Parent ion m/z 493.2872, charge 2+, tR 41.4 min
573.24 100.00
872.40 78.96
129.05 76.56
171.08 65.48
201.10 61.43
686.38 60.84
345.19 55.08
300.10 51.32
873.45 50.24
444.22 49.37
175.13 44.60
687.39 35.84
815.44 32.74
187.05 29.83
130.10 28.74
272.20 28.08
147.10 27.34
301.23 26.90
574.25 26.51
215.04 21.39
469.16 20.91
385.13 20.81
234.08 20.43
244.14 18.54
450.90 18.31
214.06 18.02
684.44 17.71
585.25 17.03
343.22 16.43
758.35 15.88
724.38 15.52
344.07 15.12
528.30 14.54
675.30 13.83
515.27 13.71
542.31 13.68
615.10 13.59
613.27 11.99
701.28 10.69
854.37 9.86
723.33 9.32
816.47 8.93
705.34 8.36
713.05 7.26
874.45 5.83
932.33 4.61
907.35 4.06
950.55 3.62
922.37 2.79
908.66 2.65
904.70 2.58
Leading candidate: LGELEVAVR
Estimated confidence: firm, 99%
Elemental formula: C43H76N12O14 | Calculated monoisotopic mass: 984.5604 Da | Precursor error: -0.6 ppm | Backbone bonds with an ion: 7 of 8 | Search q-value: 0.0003
Peak identities:
y5: 573.24
y8: 872.40
b2: 171.08
y6: 686.38
y3: 345.19
b3: 300.10
y8 13C: 873.45
y4: 444.22
y1: 175.13
y6 13C: 687.39
y7: 815.44
a3: 272.20
y5 13C: 574.25
b5: 542.31
a6: 613.27
y7 13C: 816.47

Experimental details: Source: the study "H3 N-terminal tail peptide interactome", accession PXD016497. The sample analysed here came from Xenopus laevis. Recorded for this sample: material: egg extract; extract: biotinylated H3.3 N-terminal tail peptide pull-down, streptavidin beads. The digesting enzyme was trypsin. For these measurements the instrument was Orbitrap Fusion and fragmentation was done by HCD. Fragment m/z values are accurate only to about 0.5.